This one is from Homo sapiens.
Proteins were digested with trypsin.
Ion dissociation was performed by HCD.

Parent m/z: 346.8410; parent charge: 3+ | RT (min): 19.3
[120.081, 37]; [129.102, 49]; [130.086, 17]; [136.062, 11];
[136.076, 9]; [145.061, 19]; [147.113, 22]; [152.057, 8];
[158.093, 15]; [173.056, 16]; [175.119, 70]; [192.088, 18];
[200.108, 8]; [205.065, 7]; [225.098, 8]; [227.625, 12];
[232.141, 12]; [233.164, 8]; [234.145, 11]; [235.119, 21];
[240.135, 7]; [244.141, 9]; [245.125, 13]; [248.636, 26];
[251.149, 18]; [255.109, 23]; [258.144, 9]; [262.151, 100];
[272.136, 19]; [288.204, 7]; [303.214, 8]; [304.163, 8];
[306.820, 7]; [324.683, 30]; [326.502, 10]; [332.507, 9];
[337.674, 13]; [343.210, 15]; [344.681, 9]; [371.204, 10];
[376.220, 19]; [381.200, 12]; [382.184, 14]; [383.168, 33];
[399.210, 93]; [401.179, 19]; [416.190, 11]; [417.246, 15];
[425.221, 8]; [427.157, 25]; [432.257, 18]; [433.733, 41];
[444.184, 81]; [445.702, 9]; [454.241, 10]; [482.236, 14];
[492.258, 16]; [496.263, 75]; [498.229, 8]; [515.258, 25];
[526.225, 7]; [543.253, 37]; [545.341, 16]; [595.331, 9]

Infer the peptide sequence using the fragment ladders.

The 3+ precursor at m/z 346.8410 corresponds to a neutral mass of 1037.501 Da.

y series, read from the C-terminus, beginning at water plus a proton (19.018):
y1 175.119: +156.101 = R
y2 262.151: +87.032 = S
y3 399.210: +137.059 = H
y4 496.263: +97.053 = P
y5 595.331: +99.068 = V
MH+ exceeds the last y ion by 443.18, corresponding to a gap, left open

Here is the b series, read from the N-terminus and starting from a proton (1.007):
b(n) 173.056: +172.049 = perhaps D + G (order unknown)
b(n) 444.184: +271.128 = perhaps D + R (order unknown)
b(n) 543.253: +99.069 = V

Together the steps give <gap 172.049><gap 271.128>VPHSR, with each open stretch written as its mass.

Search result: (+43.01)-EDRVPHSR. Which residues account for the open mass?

- (+43.01)-E: calculated 172.048, observed 172.049
- DR: calculated 271.128, observed 271.128
Calculated mass 1037.500 Da; observed 1037.501 Da.

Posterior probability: 0.99
Assigned peaks:
a1: 145.061
y1-NH3: 158.093
b1: 173.056
y1: 175.119
y3++: 200.108
internal-HS: 225.098
internal-PH: 235.119
y2-H2O: 244.141
y2-NH3: 245.125
y4++: 248.636
y6+++: 251.149
y2: 262.151
internal-DR: 272.136
internal-DRV: 371.204
y6++: 376.220
y3-H2O: 381.200
y3-NH3: 382.184
y3: 399.210
a3: 416.190
y7-NH3++: 425.221
b3-NH3: 427.157
y7++: 433.733
b3: 444.184
y4: 496.263
a4: 515.258
b4-NH3: 526.225
b4: 543.253
y5: 595.331